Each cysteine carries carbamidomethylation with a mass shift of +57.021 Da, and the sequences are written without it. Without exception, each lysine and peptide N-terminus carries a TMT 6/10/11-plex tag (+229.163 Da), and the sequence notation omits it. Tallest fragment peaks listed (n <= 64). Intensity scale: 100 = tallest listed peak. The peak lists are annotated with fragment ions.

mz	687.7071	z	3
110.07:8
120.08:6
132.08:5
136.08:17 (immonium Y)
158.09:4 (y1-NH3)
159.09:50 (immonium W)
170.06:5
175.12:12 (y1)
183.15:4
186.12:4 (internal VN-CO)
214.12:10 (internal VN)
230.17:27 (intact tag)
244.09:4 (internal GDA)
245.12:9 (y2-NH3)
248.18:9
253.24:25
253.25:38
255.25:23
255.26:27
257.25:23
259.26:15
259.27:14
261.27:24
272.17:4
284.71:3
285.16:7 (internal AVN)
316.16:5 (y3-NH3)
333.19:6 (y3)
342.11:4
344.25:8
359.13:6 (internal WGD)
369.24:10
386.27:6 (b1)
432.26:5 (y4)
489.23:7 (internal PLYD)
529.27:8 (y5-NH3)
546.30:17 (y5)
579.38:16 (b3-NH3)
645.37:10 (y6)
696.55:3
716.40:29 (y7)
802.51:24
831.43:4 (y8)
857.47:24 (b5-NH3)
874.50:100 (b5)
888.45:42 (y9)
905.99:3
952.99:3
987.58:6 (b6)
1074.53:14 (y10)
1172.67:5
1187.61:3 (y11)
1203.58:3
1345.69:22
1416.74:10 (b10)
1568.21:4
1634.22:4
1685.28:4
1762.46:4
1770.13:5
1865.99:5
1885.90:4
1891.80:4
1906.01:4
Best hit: RPLYDIWGDAVNVASR
Reliability: almost certain, 99%
Competing matches: n/a
PTMs: only the fixed ones; Calculated mass: 2060.1006 Da; Bond coverage: 11 of 15; Protein's organism: Mytilus galloprovincialis; Stretches of unproven order: P2-D5, A14-S15

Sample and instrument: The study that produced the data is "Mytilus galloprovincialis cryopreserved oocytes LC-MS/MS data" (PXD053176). The sample originates from Mytilus galloprovincialis. The sample: material: oocytes; multiplexed conditions: seawater control, DMSO 1.5 M, ethylene glycol 1.5 M, each cryoprotectant with flash freezing or monitored slow freezing; fraction: 7. Digestion: trypsin. The data come from LTQ Orbitrap Elite.